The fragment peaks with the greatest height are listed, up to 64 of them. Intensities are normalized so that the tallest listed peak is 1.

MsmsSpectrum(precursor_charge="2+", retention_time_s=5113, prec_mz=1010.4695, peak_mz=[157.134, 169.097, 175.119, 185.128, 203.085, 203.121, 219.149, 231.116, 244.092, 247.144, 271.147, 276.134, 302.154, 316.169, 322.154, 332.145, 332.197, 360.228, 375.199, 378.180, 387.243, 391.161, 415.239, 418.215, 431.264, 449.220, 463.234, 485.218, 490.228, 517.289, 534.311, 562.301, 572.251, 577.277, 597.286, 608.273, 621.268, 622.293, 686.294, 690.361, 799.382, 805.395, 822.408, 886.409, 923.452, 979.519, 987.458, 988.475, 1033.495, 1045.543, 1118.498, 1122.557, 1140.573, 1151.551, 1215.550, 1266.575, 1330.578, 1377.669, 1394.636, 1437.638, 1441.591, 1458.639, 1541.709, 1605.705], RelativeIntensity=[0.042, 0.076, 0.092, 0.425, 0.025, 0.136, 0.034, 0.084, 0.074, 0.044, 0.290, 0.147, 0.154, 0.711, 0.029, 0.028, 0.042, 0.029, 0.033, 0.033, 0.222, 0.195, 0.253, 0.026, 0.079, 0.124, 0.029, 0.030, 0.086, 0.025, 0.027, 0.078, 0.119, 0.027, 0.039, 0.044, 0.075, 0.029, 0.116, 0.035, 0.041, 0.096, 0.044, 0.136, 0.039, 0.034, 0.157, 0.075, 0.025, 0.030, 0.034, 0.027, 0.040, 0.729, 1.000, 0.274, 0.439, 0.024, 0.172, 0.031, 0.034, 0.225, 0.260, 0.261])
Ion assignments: y10 at 1215.55 | y10-CH4SO at 1151.55 | b3 at 316.17 | y11 at 1330.58 | b2 at 185.13 | y11-CH4SO at 1266.58 | y13 at 1605.71 | y13-CH4SO at 1541.71 | b4 at 415.24 | y12 at 1458.64 | a4 at 387.24 | internal-FQD at 391.16 | y12-CH4SO at 1394.64 | y8 at 987.46 | internal-AMV at 302.15 | internal-FQ at 276.13 | internal-MV-CO at 203.12 | y7 at 886.41 | internal-AMVF at 449.22 | y4 at 572.25 | y5 at 686.29 | b7 at 805.40 | y1 at 175.12 | internal-VFQD at 490.23 | internal-MV at 231.12 | b5 at 562.30 | internal-QD at 244.09 | y7-CH4SO at 822.41 | y10²⁺ at 608.27 | internal-VF at 247.14 | a2 at 157.13 | y6 at 799.38 | b6 at 690.36 | y9 at 1118.50 | internal-VF-CO at 219.15 | y3 at 485.22 | y5-CH4SO at 622.29 | y2 at 322.15 | a5 at 534.31 | b9 at 1033.50 | internal-AM at 203.09
Top hit: IAMVFQDPMTSLNSYM[+15.9949]R - 99%
Mods: oxidation on M16
Calculated monoisotopic mass: 2018.9264 Da
Error: -1.0 ppm
Observed mass: 2018.924 Da

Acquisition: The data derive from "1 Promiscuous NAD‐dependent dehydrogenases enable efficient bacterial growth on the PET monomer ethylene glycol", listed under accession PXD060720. Sample from Paracoccus denitrificans SD1. The sample: material: cells. enzyme=trypsin. Precursors were fragmented using HCD; instrument: Orbitrap Exploris 480.